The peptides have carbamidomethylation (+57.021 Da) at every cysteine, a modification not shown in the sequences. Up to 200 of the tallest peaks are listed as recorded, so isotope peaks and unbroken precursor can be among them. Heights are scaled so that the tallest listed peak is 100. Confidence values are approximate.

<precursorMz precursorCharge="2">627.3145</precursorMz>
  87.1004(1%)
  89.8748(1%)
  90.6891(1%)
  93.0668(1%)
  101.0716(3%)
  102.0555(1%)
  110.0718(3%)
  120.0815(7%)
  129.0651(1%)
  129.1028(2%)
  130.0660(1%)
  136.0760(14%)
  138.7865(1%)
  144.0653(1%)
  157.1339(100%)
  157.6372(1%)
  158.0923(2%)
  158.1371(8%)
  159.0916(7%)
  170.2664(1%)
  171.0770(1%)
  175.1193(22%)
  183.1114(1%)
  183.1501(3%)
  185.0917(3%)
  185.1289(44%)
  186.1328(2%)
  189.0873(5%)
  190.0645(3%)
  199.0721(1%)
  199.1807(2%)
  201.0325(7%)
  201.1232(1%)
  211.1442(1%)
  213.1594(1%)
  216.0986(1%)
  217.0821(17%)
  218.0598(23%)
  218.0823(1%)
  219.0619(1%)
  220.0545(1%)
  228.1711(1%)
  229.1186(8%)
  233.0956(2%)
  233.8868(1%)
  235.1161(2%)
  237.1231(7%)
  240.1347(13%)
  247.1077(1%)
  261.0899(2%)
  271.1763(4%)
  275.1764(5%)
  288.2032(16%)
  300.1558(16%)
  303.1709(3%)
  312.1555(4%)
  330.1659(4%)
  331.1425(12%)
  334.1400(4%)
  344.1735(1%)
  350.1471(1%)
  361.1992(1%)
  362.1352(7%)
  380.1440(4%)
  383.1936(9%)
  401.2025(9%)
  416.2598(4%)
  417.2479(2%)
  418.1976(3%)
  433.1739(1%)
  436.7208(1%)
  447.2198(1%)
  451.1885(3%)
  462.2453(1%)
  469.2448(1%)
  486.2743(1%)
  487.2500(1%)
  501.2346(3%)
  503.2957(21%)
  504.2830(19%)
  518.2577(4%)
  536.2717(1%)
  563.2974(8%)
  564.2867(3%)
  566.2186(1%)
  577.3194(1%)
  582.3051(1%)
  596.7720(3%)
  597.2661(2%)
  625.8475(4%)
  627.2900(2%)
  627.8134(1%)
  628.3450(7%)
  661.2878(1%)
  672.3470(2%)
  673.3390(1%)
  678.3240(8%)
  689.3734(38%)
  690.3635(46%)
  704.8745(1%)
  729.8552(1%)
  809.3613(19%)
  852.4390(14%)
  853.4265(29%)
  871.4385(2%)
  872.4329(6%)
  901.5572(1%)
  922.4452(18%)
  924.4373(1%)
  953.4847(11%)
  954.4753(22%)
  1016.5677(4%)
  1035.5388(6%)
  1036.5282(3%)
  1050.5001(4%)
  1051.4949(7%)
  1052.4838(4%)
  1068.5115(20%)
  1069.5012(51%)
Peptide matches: {"ALDTYWSQ[Deamidated]LR": 0.98}
Monoisotopic mass: 1252.6088 Da
Precursor mass error: +4.5 ppm
Explained intensity: 56%
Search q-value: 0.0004
From protein: Pyruvate carboxylase (SMACR_05967, A0A8S8ZUM7)
Species: Sordaria macrospora
Observed mass: 1252.614 Da
Residues whose order the peaks leave open: A1-L2
Fragment matches:
- a2, 157.1339
- y8, 1069.5012
- y5, 690.3635
- b2, 185.1289
- y6, 853.4265
- y7, 954.4753
- y1, 175.1193
- y4, 504.2830
- int DT, 217.0821
- b3, 300.1558
- y2, 288.2032
- immonium Y, 136.0760
- b4-H2O, 383.1936
- b4, 401.2025
- int LD, 229.1186
- a2 iso1, 158.1371
- y8-H2O, 1051.4949
- immonium W, 159.0916
- int DT-CO, 189.0873
- int LDT, 330.1659
- y8-NH3, 1052.4838
- y2-NH3, 271.1763
- int LDT-H2O, 312.1555
- y3, 417.2479
- b2 iso1, 186.1328
- y1-NH3, 158.0923
- y5-H2O, 672.3470
- int DT-H2O, 199.0721
- int LD-CO, 201.1232
- y5-NH3, 673.3390
- y4-NH3, 487.2500
- y4-H2O, 486.2743

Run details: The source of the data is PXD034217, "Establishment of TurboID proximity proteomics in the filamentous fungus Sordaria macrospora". The sample derives from Sordaria macrospora. Mycelium ground in liquid nitrogen, lysed, SDS-denatured; biotinylated proteins enriched on Strep-Tactin Sepharose, short SDS-PAGE, in-gel trypsin digest, C18 StageTips; nanoLC C18 50 cm, Q Exactive HF, HCD, label-free quantification (MaxQuant). Sample conditions: material: mycelium; medium: Sordaria Westergaard's medium with 50 nM biotin and 40 mg/L arginine; time: 4 days growth; treatment: biotin boost 10 µM, 30 min; extract: biotin affinity purification (Strep-Tactin). Proteolysis was carried out with trypsin. The experiment used Q Exactive HF as its mass spectrometer. Multiply charged fragments may be listed at their singly charged m/z, since the data were charge-deconvoluted.